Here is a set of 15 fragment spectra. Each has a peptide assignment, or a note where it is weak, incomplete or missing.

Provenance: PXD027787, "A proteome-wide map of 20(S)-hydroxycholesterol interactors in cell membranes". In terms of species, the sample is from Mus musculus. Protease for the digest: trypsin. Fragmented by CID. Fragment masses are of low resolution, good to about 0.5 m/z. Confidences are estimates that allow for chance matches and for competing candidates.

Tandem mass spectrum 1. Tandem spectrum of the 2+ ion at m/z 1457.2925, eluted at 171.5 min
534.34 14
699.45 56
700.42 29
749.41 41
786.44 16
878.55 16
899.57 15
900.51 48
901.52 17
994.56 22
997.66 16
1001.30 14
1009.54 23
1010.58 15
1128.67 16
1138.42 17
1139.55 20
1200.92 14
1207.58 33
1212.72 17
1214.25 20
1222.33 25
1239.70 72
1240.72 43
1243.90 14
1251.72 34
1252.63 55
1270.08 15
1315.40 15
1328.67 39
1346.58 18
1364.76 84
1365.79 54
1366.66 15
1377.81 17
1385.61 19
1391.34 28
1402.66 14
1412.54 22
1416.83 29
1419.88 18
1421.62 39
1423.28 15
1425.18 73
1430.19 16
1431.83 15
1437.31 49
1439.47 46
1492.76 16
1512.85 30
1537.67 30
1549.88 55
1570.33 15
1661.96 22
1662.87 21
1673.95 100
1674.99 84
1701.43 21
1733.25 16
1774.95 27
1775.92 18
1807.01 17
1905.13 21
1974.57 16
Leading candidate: (+229.16)-QLIDSNPN(+0.98)QPLVILEMESGASAK(+229.16), uncertain, 40%; alternatively (+229.16)-QLIDSNPNQPLVILEMESGASAK(+229.16) isolated at M+1, outside chance, 30%; alternatively (+229.16)-QLIDSN(+0.98)PNQPLVILEMESGASAK(+229.16), outside chance, 10%; alternatively (+229.16)-QLIDSNPNQ(+0.98)PLVILEMESGASAK(+229.16), outside chance, 10%
A deamidated peptide is hard to tell from a heavier isotope of the unmodified one.
Neutral mass: 2912.570 Da
Annotation for the first candidate: y3 at 534.34 | b4 at 699.45 | b4 13C at 700.42 | y6 at 749.41 | b5 at 786.44 | y7 at 878.55 | b6 at 900.51 | b6 13C at 901.52 | b7 at 997.66 | y8 at 1009.54 | y8 13C at 1010.58 | a9 at 1212.72 | y21(2+) at 1222.33 | y10 at 1251.72 | y11 at 1364.76 | y11 13C at 1365.79 | b12 at 1549.88 | y14 at 1673.95 | y14 13C at 1674.99 | b15 at 1905.13

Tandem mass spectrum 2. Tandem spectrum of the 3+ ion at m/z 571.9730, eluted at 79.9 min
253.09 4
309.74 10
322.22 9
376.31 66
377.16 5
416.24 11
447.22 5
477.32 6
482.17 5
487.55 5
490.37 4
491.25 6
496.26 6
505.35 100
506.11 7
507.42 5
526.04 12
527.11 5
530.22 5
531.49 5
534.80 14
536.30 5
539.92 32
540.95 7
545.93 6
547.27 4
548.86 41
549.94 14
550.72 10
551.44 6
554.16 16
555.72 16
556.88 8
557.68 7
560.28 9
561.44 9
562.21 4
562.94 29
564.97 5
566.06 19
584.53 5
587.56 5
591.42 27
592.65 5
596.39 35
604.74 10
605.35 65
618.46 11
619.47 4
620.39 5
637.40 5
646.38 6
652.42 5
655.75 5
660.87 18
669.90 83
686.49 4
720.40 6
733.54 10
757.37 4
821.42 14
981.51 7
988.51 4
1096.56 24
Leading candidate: IVHLQETC(+57.02)DLEK(+229.16), secure, 99%
Modified residues: carbamidomethylation on C8 and a TMT 6/10/11-plex tag on K12
Error: +0.1 ppm
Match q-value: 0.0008
Neutral mass: 1712.897 Da
Annotation: y3(2+) at 309.74 | a3 at 322.22 | y1 at 376.31 | y1 13C at 377.16 | b8(2+) at 491.25 | y2 at 505.35 | b9-18(2+) at 539.92 | b9(2+) at 548.86 | p-18(3+) at 566.06 | b5 at 591.42 | b10-18(2+) at 596.39 | b10(2+) at 605.35 | y3 at 618.46 | y3 13C at 619.47 | b11-18(2+) at 660.87 | b11(2+) at 669.90 | b6 at 720.40 | y4 at 733.54 | b7 at 821.42 | b8 at 981.51 | b9 at 1096.56

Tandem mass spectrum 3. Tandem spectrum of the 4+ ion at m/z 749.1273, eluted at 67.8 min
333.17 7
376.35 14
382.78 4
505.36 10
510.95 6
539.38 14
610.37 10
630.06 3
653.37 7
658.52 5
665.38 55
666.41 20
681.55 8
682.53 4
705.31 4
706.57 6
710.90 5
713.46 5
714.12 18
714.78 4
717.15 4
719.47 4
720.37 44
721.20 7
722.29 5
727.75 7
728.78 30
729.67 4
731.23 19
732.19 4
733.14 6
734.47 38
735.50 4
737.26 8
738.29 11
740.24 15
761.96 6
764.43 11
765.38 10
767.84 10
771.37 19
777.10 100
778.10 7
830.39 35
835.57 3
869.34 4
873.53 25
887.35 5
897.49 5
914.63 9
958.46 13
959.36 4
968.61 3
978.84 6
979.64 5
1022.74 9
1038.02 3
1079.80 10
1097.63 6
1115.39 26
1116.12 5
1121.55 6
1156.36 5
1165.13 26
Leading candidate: (+229.16)-K(+229.16)YRNPSNC(+57.02)YGEESNAVC(+57.02)EK(+229.16) isolated at M+1, probable, 95%
Modified residues: a TMT 6/10/11-plex tag on the N-terminus, a TMT 6/10/11-plex tag on K1, carbamidomethylation on C8, carbamidomethylation on C17 and a TMT 6/10/11-plex tag on K19
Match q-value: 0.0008
Neutral mass: 2992.480 Da (M+1 peak)
Annotation: y3(2+) at 333.17 | y1 at 376.35 | y4(2+) at 382.78 | y2 at 505.36 | b4(2+) at 510.95 | b11(3+) at 610.37 | y3 at 665.38 | y3 13C at 666.41 | b14(3+) at 720.37 | b8(2+) at 740.24 | y4 at 764.43 | b16(3+) at 777.10 | b17(3+) at 830.39 | y5 at 835.57 | b11(2+) at 914.63 | b13(2+) at 1022.74 | b14(2+) at 1079.80 | b15(2+) at 1115.39

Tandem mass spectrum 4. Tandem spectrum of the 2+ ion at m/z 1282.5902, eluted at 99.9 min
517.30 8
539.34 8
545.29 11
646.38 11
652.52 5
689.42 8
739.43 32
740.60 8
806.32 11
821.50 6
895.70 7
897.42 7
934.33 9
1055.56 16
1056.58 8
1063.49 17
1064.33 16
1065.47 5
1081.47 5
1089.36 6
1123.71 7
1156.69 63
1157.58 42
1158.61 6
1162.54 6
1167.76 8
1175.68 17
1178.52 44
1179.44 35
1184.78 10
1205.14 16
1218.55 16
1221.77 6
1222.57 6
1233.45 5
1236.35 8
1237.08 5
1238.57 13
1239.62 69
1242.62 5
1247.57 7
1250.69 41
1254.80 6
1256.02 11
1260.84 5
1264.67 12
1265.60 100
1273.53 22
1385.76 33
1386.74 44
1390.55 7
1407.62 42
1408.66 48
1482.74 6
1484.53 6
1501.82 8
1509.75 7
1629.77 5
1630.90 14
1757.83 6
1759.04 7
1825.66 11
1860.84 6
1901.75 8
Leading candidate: (+229.16)-EGETC(+57.02)GAEDNDTC(+57.02)GVSLYK(+229.16) isolated at M+1, secure, 98%
Modified residues: a TMT 6/10/11-plex tag on the N-terminus, carbamidomethylation on C5, carbamidomethylation on C13 and a TMT 6/10/11-plex tag on K19
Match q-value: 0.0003
Neutral mass: 2563.166 Da (M+1 peak)
Annotation: a3 at 517.30 | y2 at 539.34 | b3 at 545.29 | b4 at 646.38 | y3 at 652.52 | y4 at 739.43 | y4 13C at 740.60 | b5 at 806.32 | y5-17 at 821.50 | y6 at 895.70 | b7 at 934.33 | y7 at 1055.56 | y7 13C at 1056.58 | b8 at 1063.49 | y8 at 1156.69 | y8 13C at 1157.58 | b9 at 1178.52 | b9 13C at 1179.44 | y9-17 at 1254.80 | y10 at 1385.76 | b11-17 at 1390.55 | b11 at 1407.62 | y11-18 at 1482.74 | y12 at 1629.77 | y14 at 1757.83

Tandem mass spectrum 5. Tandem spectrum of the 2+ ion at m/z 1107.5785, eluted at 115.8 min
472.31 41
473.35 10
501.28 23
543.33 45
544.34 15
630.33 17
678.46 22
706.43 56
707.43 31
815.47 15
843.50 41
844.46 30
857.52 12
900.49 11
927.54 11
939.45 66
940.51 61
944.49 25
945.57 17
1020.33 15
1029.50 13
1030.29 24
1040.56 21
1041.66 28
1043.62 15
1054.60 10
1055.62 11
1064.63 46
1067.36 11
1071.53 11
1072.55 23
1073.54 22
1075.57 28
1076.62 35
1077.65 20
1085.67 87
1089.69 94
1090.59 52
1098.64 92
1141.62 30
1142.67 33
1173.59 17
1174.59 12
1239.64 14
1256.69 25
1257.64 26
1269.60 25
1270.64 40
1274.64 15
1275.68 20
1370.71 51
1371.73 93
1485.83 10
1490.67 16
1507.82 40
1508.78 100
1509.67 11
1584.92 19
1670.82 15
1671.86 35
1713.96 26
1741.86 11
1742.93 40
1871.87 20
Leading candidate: (+229.16)-LEAYHTQTTPLVEYYR isolated at M+1, probable, 95%
Modified residues: a TMT 6/10/11-plex tag on the N-terminus
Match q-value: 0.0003
Neutral mass: 2213.142 Da (M+1 peak)
Annotation: b2 at 472.31 | b2 13C at 473.35 | y3 at 501.28 | b3 at 543.33 | b3 13C at 544.34 | y4 at 630.33 | a4 at 678.46 | b4 at 706.43 | b4 13C at 707.43 | a5 at 815.47 | b5 at 843.50 | y7 at 939.45 | b6 at 944.49 | b6 13C at 945.57 | y8 at 1040.56 | b7-18 at 1054.60 | b7-17 at 1055.62 | b7 at 1072.55 | y9 at 1141.62 | b8 at 1173.59 | b8 13C at 1174.59 | b9-18 at 1256.69 | b9-17 at 1257.64 | y10 at 1269.60 | b9 at 1274.64 | y11 at 1370.71 | b10 at 1371.73 | y12-17 at 1490.67 | y12 at 1507.82 | y13 at 1670.82 | y14 at 1741.86

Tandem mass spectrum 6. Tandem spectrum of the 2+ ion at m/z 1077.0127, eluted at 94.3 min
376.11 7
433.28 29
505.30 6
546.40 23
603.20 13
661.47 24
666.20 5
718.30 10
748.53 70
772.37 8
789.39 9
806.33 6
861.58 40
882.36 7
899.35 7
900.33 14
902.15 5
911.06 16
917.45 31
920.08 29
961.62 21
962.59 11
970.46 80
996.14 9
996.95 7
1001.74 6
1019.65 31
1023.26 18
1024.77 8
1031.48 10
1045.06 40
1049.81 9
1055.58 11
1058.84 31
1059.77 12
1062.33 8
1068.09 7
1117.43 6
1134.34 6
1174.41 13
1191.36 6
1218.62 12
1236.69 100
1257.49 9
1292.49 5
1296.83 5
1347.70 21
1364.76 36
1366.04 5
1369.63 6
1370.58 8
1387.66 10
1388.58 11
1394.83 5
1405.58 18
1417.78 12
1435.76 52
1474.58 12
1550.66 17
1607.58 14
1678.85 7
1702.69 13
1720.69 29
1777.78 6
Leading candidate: NVTC(+57.02)QDAQC(+57.02)GGTLSDLGK(+229.16), secure, 99%
Modified residues: carbamidomethylation on C4, carbamidomethylation on C9 and a TMT 6/10/11-plex tag on K18
Error: +0.8 ppm
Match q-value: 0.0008
Neutral mass: 2152.011 Da
Annotation: y2 at 433.28 | y3 at 546.40 | b5 at 603.20 | y4 at 661.47 | b6 at 718.30 | y5 at 748.53 | b7-17 at 772.37 | b7 at 789.39 | y6 at 861.58 | b8-18 at 899.35 | b8-17 at 900.33 | y15-18(2+) at 911.06 | b8 at 917.45 | y15(2+) at 920.08 | y16-18(2+) at 961.62 | y7 at 962.59 | y16(2+) at 970.46 | y8-18 at 1001.74 | y8 at 1019.65 | p-18(2+) at 1068.09 | b10-17 at 1117.43 | b10 at 1134.34 | b11-17 at 1174.41 | b11 at 1191.36 | y10-18 at 1218.62 | y10 at 1236.69 | b12 at 1292.49 | y11-17 at 1347.70 | y11 at 1364.76 | b13-18 at 1387.66 | b13-17 at 1388.58 | b13 at 1405.58 | y12-18 at 1417.78 | y12 at 1435.76 | b14-18 at 1474.58 | y13 at 1550.66 | b15 at 1607.58 | y14 at 1678.85 | b16-18 at 1702.69 | b16 at 1720.69 | b17 at 1777.78

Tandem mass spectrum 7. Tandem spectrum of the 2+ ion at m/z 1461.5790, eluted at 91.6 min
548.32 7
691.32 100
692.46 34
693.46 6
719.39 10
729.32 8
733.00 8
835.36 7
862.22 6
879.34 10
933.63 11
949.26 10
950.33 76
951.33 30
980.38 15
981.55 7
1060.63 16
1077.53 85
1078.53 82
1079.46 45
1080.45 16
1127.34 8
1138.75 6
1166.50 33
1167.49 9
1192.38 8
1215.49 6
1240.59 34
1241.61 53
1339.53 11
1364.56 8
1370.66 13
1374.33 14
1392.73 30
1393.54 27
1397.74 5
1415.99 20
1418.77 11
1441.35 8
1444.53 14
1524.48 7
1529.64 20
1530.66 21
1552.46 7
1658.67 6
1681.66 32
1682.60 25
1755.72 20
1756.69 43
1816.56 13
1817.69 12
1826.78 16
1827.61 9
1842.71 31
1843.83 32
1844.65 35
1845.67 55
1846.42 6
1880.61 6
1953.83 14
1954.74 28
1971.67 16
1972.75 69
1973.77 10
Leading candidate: (+229.16)-DC(+57.02)ADGSDESPEC(+57.02)EYPTC(+57.02)GPNEFR isolated at M+1, secure, 99%
Modified residues: a TMT 6/10/11-plex tag on the N-terminus, carbamidomethylation on C2, carbamidomethylation on C12 and carbamidomethylation on C17
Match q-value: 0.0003
Neutral mass: 2921.143 Da (M+1 peak)
Annotation: b4 at 691.32 | b4 13C at 692.46 | y6 at 719.39 | b6 at 835.36 | y7 at 879.34 | b7 at 950.33 | b7 13C at 951.33 | y8 at 980.38 | y8 13C at 981.55 | y9 at 1077.53 | b9 at 1166.50 | b9 13C at 1167.49 | y10 at 1240.59 | a11 at 1364.56 | b11 at 1392.73 | b11 13C at 1393.54 | y12 at 1529.64 | y12 13C at 1530.66 | b12 at 1552.46 | y13 at 1658.67 | b13 at 1681.66 | b13 13C at 1682.60 | y14 at 1755.72 | b14-18 at 1826.78 | b14-18 13C at 1827.61 | y15 at 1842.71 | y15 13C at 1843.83 | y16-18 at 1953.83 | y16-17 at 1954.74

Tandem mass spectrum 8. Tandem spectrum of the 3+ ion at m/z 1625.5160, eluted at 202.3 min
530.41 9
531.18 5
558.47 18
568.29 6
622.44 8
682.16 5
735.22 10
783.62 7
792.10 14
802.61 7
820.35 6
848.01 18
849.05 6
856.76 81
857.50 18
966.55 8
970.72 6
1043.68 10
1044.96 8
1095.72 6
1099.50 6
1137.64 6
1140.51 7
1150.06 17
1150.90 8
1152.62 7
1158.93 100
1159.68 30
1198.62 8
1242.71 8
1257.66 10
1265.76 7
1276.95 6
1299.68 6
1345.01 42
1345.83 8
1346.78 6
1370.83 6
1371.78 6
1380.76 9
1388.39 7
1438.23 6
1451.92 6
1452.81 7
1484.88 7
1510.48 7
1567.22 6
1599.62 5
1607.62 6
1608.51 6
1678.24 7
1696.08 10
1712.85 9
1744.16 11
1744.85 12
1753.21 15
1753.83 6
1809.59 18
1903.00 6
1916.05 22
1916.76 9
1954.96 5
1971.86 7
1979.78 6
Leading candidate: (+229.16)-TNIPFLQNVLNNQQFLAGTVDTQFIDENPELFQLRPAQN(+0.98)R isolated at M+1, uncertain, 45%; alternatively (+229.16)-TNIPFLQNVLNNQQFLAGTVDTQFIDENPELFQLRPAQ(+0.98)NR isolated at M+1, outside chance, 15%; alternatively (+229.16)-TNIPFLQNVLNNQQFLAGTVDTQFIDENPELFQ(+0.98)LRPAQNR isolated at M+1, outside chance, 15%; alternatively (+229.16)-TNIPFLQNVLNNQQFLAGTVDTQFIDEN(+0.98)PELFQLRPAQNR isolated at M+1, outside chance, 10%
Neutral mass: 4873.526 Da (M+1 peak)
Annotation for the first candidate: a3 at 530.41 | b3 at 558.47 | y5-18 at 568.29 | y10(2+) at 622.44 | b5 at 802.61 | y14(2+) at 856.76 | y8-17 at 966.55 | b7 at 1043.68 | y19(2+) at 1158.93 | y23(2+) at 1345.01 | y24-18(2+) at 1371.78 | y24(2+) at 1380.76 | y12-18 at 1451.92 | y12-17 at 1452.81 | y29(2+) at 1696.08 | y14 at 1712.85 | y30-18(2+) at 1744.16 | y30(2+) at 1753.21 | y31(2+) at 1809.59 | y33(2+) at 1916.05

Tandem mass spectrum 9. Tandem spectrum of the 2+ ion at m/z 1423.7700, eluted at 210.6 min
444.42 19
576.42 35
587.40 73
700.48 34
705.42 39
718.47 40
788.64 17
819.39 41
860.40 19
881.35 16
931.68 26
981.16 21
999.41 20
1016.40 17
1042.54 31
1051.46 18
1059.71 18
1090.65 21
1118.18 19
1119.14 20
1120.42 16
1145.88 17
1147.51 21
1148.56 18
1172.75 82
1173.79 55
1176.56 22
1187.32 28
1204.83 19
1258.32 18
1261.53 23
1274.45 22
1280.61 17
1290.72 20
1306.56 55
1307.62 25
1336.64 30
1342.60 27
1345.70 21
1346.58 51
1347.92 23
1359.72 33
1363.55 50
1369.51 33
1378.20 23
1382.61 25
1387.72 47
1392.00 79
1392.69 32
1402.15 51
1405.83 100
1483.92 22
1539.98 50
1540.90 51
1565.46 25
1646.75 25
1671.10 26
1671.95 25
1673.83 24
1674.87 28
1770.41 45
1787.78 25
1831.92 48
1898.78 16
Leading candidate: (+229.16)-ELDLSNNC(+57.02)MGGPGVLQLLESLK(+229.16) isolated at M+1, uncertain, 60%; alternatively (+229.16)-ELDLSNN(+0.98)C(+57.02)MGGPGVLQLLESLK(+229.16), outside chance, 20%; alternatively (+229.16)-ELDLSN(+0.98)NC(+57.02)MGGPGVLQLLESLK(+229.16), outside chance, 20%
A deamidated peptide is hard to tell from a heavier isotope of the unmodified one.
Neutral mass: 2845.525 Da (M+1 peak)
Annotation for the first candidate: a2 at 444.42 | y3 at 576.42 | b3 at 587.40 | b4 at 700.48 | y4 at 705.42 | y6 at 931.68 | y7 at 1059.71 | a8 at 1147.51 | y8 at 1172.75 | y8 13C at 1173.79 | b9 at 1306.56 | b9 13C at 1307.62 | b10-18 at 1345.70 | b10-17 at 1346.58 | b10 at 1363.55 | y13 at 1539.98 | y13 13C at 1540.90 | y14 at 1671.10 | y14 13C at 1671.95 | b14 at 1673.83 | b14 13C at 1674.87

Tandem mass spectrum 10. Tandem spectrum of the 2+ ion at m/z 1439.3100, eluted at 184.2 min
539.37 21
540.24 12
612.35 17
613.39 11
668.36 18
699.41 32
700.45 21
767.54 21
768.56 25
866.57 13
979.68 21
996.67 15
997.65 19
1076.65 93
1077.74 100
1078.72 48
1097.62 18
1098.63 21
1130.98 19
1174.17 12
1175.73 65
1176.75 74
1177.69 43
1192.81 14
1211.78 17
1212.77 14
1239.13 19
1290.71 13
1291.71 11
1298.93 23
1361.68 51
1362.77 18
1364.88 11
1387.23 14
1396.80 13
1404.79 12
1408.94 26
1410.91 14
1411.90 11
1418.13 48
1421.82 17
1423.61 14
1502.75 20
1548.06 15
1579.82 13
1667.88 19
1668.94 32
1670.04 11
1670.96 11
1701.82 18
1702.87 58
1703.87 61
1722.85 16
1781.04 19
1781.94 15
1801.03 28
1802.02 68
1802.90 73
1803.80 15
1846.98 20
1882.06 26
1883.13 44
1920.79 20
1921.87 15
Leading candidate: (+229.16)-ATPLSPTVTLSMSADVPLVVEYK(+229.16) isolated at M+1, secure, 99%
Modified residues: a TMT 6/10/11-plex tag on the N-terminus and a TMT 6/10/11-plex tag on K23
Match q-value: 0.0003
Neutral mass: 2876.605 Da (M+1 peak)
Annotation: y2 at 539.37 | b4 at 612.35 | y3 at 668.36 | b5 at 699.41 | y4 at 767.54 | a6 at 768.56 | y5 at 866.57 | y6 at 979.68 | b8 at 996.67 | y7 at 1076.65 | b9 at 1097.62 | y8 at 1175.73 | b10-18 at 1192.81 | y9 at 1290.71 | y9 13C at 1291.71 | y10 at 1361.68 | y10 13C at 1362.77 | y12 at 1579.82 | b15 at 1701.82 | b16 at 1801.03

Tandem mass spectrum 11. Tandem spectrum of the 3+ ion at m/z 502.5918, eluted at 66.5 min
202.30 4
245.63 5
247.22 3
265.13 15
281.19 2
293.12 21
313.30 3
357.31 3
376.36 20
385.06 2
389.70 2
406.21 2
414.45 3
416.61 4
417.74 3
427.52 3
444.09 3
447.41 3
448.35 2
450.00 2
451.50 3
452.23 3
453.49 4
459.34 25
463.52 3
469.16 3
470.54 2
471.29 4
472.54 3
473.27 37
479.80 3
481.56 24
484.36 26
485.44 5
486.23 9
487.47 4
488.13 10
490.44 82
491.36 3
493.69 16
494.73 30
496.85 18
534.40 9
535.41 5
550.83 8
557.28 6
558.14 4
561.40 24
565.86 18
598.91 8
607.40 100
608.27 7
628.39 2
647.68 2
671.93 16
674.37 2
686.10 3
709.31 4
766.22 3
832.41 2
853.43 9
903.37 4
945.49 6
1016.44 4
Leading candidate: YEIEHC(+57.02)LANK(+229.16), secure, 99%
Modified residues: carbamidomethylation on C6 and a TMT 6/10/11-plex tag on K10
Error: -0.8 ppm
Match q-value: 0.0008
Neutral mass: 1504.754 Da
Annotation: a2 at 265.13 | y3(2+) at 281.19 | b2 at 293.12 | y1 at 376.36 | b3 at 406.21 | b7(2+) at 473.27 | y6(2+) at 486.23 | y2 at 490.44 | y2 13C at 491.36 | p-18(3+) at 496.85 | y7(2+) at 550.83 | y3 at 561.40 | b9(2+) at 565.86 | y8(2+) at 607.40 | y9(2+) at 671.93 | b6 at 832.41 | b7 at 945.49 | b8 at 1016.44

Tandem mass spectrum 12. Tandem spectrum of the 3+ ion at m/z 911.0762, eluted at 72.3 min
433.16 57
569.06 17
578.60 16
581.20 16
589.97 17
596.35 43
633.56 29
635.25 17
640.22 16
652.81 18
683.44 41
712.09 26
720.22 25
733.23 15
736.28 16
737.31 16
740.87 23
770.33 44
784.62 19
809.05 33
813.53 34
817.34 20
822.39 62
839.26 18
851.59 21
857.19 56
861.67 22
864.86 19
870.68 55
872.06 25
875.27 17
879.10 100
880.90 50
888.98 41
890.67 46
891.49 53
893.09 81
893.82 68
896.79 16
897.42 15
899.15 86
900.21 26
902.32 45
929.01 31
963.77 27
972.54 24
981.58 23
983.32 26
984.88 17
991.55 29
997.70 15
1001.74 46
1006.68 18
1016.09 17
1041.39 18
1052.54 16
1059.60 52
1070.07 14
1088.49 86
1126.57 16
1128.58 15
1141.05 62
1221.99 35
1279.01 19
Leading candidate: (+229.16)-AAFGGSGGR(+0.98)GSSSGGGYSSGSSSYGSGGR, probable, 90%
Modified residues: a TMT 6/10/11-plex tag on the N-terminus and citrullination on R9
Error: -0.0 ppm
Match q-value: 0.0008
Neutral mass: 2730.207 Da
Annotation: y5 at 433.16 | y6 at 596.35 | b5 or y21(3+) at 633.56 | y7 or y15(2+) at 683.44 | y16(2+) at 712.09 | b16(2+) at 740.87 | y8 at 770.33 | b17(2+) at 822.39 | y9 or b18-18(2+) at 857.19 | y20(2+) at 870.68 | y10-17 at 897.42 | b21-18(2+) at 972.54 | b21(2+) at 981.58 | b9 at 991.55 | y11 at 1001.74 | y23(2+) at 1006.68 | b22-18(2+) at 1016.09 | y12 at 1088.49 | b26(2+) at 1221.99 | b28(2+) at 1279.01

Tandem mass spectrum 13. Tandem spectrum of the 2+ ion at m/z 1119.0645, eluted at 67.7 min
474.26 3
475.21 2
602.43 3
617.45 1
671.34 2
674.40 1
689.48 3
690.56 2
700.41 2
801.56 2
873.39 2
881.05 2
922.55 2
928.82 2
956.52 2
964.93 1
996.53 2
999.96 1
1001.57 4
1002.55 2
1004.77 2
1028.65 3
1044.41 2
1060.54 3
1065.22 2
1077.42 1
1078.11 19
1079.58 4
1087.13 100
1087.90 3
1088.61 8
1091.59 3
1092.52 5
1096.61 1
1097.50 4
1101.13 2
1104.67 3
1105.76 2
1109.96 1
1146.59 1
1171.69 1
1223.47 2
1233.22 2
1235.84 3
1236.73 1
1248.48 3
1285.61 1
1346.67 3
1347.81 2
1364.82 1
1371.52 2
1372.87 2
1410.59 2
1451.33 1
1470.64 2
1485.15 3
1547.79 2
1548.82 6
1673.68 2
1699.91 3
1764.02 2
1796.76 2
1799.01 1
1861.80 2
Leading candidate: (+229.16)-EDAGSPSQGSPETM(+15.99)QLK(+229.16) isolated at M+1, favoured, 80%
Neutral mass: 2236.114 Da (M+1 peak)
Annotation: b2 at 474.26 | b4 at 602.43 | b5 at 689.48 | b5 13C at 690.56 | b8 at 1001.57 | b8 13C at 1002.55 | y7 at 1091.59 | y9 at 1235.84 | y9 13C at 1236.73 | y10-17 at 1346.67 | y10-17 13C at 1347.81

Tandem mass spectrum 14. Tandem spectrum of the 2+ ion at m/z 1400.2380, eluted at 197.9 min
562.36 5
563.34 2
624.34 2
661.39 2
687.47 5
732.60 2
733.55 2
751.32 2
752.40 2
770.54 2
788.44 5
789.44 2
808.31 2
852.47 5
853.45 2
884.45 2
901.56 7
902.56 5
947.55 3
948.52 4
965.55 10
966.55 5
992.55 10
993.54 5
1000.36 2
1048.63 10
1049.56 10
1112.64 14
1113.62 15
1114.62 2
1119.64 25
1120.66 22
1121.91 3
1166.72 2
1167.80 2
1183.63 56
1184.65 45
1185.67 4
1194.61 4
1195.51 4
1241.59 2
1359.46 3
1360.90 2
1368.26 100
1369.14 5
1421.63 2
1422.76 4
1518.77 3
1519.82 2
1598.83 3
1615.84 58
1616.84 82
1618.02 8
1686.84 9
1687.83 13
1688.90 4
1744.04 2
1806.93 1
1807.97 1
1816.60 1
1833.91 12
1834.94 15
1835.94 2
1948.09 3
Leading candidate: (+229.16)-FM(+15.99)VQTIFAPPNISDMEAVWK(+229.16) isolated at M+1, secure, 98%
Modified residues: a TMT 6/10/11-plex tag on the N-terminus, oxidation on M2 and a TMT 6/10/11-plex tag on K20
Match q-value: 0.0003
Neutral mass: 2798.461 Da (M+1 peak)
Annotation: y2 at 562.36 | y2 13C at 563.34 | y3 at 661.39 | b4 at 751.32 | b5 at 852.47 | b5 13C at 853.45 | b6-18 at 947.55 | b6-17 at 948.52 | b6 at 965.55 | b6 13C at 966.55 | y6 at 992.55 | y6 13C at 993.54 | b7 at 1112.64 | b8-17 at 1166.72 | b8-17 13C at 1167.80 | b8 at 1183.63 | b8 13C at 1184.65 | y8 at 1194.61 | y8 13C at 1195.51 | y11 at 1518.77 | y11 13C at 1519.82 | y12-17 at 1598.83 | y12 at 1615.84 | y13 at 1686.84 | b14 at 1806.93 | b14 13C at 1807.97 | y14 at 1833.91 | y14 13C at 1834.94

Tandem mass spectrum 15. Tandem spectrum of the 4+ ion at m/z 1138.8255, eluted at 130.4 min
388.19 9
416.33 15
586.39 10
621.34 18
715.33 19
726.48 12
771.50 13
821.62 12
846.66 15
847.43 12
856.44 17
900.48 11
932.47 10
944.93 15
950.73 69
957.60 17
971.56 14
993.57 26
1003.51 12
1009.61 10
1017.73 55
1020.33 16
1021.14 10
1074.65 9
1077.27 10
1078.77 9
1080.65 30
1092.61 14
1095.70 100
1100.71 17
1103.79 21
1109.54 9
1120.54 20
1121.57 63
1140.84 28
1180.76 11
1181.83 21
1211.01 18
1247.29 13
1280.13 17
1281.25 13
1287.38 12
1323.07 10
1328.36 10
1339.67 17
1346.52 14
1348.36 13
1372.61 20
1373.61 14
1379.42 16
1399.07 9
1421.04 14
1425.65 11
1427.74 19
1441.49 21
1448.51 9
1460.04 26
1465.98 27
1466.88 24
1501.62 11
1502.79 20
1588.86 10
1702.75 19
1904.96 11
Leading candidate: (+229.16)-GEVAEMFSYEESNPK(+229.16)DPAAVTESK(+229.16)EESTEASASK(+229.16) isolated at M+1, secure, 99%
Modified residues: a TMT 6/10/11-plex tag on the N-terminus, a TMT 6/10/11-plex tag on K15, a TMT 6/10/11-plex tag on K24 and a TMT 6/10/11-plex tag on K34
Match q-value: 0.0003
Neutral mass: 4551.273 Da (M+1 peak)
Annotation: a2 at 388.19 | b2 at 416.33 | b4 at 586.39 | y4 at 621.34 | b5 at 715.33 | y12(2+) at 856.44 | y21(3+) at 950.73 | y14(2+) at 971.56 | b7 at 993.57 | y8 at 1009.61 | y23(3+) at 1017.73 | b8 at 1080.65 | b24(3+) at 1095.70 | y25(3+) at 1103.79 | y9-18 at 1120.54 | y9-17 at 1121.57 | y18(2+) at 1140.84 | b19-18(2+) at 1247.29 | b29(3+) at 1287.38 | y31(3+) at 1346.52 | b10 at 1372.61 | b10 13C at 1373.61 | y32(3+) at 1379.42 | b22(2+) at 1421.04 | y21(2+) at 1425.65 | b11 at 1501.62 | b13 at 1702.75